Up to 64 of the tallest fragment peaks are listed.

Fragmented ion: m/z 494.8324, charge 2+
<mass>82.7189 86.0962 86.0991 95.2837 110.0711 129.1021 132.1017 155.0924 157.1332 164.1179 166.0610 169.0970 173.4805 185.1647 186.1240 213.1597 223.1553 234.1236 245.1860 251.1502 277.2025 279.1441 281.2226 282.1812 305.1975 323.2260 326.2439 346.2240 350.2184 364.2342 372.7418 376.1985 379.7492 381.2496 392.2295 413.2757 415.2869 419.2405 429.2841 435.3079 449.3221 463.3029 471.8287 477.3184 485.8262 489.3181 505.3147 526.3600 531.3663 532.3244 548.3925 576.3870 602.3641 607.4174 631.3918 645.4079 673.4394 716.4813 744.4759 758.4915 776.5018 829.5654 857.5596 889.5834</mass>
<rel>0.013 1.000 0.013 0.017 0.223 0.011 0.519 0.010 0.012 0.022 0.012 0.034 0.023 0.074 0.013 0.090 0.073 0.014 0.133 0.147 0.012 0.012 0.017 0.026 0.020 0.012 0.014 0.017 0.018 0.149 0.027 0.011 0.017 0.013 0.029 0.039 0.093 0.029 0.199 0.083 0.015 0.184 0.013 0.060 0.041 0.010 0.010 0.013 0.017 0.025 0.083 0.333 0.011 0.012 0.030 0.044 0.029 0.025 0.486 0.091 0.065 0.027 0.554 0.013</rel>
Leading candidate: VLLHLPALL, 99%
Elemental formula: C49H85N11O10; Calculated mass: 987.6481 Da; Precursor error: +2.2 ppm; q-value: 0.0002; Protein match: Lactoperoxidase (LPO, P22079); Residues: 3-11; Order not shown by the fragments: none
Explained peaks: 86.10 [imm. L/I]; 110.07 [imm. H]; 132.10 [y1]; 169.10 [PA internal]; 185.16 [a2]; 213.16 [b2]; 223.16 [LH-CO internal]; 245.19 [y2]; 251.15 [LH internal]; 282.18 [LPA internal]; 326.24 [b3]; 364.23 [LLH internal]; 372.74 [b7^2]; 413.28 [y4]; 419.24 [HLPA internal]; 429.28 [b8^2]; 435.31 [a4]; 463.30 [b4]; 477.32 [LLHL internal]; 485.83 [parent-H2O^2]; 526.36 [y5]; 548.39 [a5]; 576.39 [b5]; 673.44 [b6]; 716.48 [a7]; 744.48 [b7]; 776.50 [y7]; 829.57 [a8]; 857.56 [b8]; 889.58 [y8]

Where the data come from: The origin of the sample is Homo sapiens. Data were acquired on peptides that had not been treated with a protease. Tandem mass spectra were obtained on Orbitrap Fusion by means of HCD fragmentation.